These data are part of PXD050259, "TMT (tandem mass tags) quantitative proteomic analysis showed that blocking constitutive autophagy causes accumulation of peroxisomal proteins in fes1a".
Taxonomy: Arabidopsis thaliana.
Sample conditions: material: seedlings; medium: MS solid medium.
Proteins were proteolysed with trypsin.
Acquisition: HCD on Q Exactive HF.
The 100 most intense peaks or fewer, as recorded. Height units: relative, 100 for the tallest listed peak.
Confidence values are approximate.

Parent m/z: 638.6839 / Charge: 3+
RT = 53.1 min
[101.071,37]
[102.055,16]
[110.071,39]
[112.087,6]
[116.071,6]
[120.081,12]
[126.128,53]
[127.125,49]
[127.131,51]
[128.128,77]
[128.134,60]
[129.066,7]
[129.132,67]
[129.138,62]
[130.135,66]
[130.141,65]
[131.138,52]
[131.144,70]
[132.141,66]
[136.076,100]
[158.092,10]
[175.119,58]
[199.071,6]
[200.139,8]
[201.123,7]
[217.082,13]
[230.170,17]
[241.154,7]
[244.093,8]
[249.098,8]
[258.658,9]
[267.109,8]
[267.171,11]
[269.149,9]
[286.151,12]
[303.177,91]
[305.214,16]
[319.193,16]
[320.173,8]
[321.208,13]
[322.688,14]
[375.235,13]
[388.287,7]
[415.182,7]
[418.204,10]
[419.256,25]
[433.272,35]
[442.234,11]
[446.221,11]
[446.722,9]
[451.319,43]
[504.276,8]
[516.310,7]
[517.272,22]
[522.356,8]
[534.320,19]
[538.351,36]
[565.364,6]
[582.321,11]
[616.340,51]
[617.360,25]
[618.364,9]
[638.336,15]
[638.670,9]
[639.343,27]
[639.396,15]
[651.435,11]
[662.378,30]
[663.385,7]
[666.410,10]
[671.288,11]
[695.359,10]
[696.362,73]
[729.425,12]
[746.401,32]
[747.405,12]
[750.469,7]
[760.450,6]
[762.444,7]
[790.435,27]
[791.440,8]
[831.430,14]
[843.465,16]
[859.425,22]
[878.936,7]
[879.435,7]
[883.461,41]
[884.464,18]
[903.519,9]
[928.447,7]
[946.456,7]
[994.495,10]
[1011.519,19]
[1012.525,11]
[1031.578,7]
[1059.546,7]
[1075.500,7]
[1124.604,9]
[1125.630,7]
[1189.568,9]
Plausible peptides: {"(+304.21)-QTQQLQHELETVR": "99%"}
Modified residues: a TMTpro tag on the N-terminus; Chemical formula: C75[13C]7H137N23[15N]2O27; Precursor mass error: +0.4 ppm; Explained intensity: 58%; Bond coverage: 11 of 12; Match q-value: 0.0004; From protein: Vesicle-associated protein 2-1 (PVA21, Q9LVU1); Residues: 169-181; Organism: Arabidopsis thaliana; Precursor neutral mass: 1913.030 Da; Stretches of unproven order: T11-V12
Peak identities: {"101.07": "immonium Q", "102.06": "immonium E", "110.07": "immonium H", "112.09": "immonium R-NH3", "126.13": "reporter ion", "127.13": "reporter ion", "127.13": "reporter ion", "128.13": "reporter ion", "128.13": "reporter ion", "129.13": "reporter ion", "129.14": "reporter ion", "130.14": "reporter ion", "130.14": "reporter ion", "131.14": "reporter ion", "131.14": "reporter ion", "132.14": "reporter ion", "158.09": "y1-NH3", "175.12": "y1", "305.21": "tag ion", "375.24": "y3", "433.27": "b1", "442.23": "y7 2+", "504.28": "y4", "516.31": "b2-H2O", "534.32": "b2", "617.36": "y5", "618.36": "y5 isotope", "662.38": "b3", "663.39": "b3 isotope", "746.40": "y6", "747.41": "y6 isotope", "762.44": "a4", "790.44": "b4", "791.44": "b4 isotope", "883.46": "y7", "884.46": "y7 isotope", "903.52": "b5", "994.50": "y8-NH3", "1011.52": "y8", "1012.53": "y8 isotope", "1031.58": "b6", "1124.60": "y9"}